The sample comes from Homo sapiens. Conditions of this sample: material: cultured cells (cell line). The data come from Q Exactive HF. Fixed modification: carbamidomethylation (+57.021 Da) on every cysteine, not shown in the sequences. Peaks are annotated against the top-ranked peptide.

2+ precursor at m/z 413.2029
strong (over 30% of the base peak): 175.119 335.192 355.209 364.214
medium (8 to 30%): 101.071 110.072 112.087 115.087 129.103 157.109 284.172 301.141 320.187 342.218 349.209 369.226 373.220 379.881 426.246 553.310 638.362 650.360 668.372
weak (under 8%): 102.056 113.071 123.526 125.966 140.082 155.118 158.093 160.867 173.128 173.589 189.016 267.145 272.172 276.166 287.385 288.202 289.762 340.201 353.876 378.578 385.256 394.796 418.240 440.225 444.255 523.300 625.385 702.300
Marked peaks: no ion series assigned
Peptide matches: no peptide assigned
Neutral mass: 824.391 Da